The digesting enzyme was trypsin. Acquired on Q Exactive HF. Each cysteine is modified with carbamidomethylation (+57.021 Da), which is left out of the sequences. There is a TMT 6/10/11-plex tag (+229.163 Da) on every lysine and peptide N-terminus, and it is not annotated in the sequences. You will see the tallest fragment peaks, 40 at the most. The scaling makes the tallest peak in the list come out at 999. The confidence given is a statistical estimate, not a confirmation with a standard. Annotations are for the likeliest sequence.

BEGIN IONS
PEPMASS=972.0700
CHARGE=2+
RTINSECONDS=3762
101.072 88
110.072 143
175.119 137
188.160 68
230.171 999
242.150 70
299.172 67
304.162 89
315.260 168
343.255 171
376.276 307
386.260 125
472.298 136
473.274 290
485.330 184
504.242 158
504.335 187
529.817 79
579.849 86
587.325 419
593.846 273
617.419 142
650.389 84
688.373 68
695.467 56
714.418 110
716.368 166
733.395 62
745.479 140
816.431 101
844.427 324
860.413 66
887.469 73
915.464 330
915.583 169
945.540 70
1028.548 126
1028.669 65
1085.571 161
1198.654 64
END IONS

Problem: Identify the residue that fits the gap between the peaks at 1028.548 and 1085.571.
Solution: Delta = 57.023; match: glycine (G) (residue mass 57.021).

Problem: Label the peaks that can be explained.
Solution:
- 376.276: y1 +K
- 504.335: y2 +Q
- 617.419: y3 +L
- 745.479: y4 +Q
- 915.583: y6 +GI
- 1028.669: y7 +I
- 343.255: b1 +I
- 472.298: b2 +E
- 587.325: b3 +D
- 716.368: b4 +E
- 844.427: b5 +Q
- 915.464: b6 +A
- 1028.548: b7 +I
- 1085.571: b8 +G
- 1198.654: b9 +I
- 315.260: a1
- 688.373: a4
- 816.431: a5
- 887.469: a6
- 242.150: internal IQ
- 299.172: internal GIQ
- 101.072: imm(Q)
- 230.171: tag ion

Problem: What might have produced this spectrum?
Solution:
1. IEDEQAIGIQLQK (near certain, 99%)

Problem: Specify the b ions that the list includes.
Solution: b1, b2, b3, b4, b5, b6, b7, b8 and b9.

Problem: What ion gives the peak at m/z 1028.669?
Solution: At m/z 1028.669 the ion is y7, which denotes the last 7 residues (IGIQLQK), charge 1+.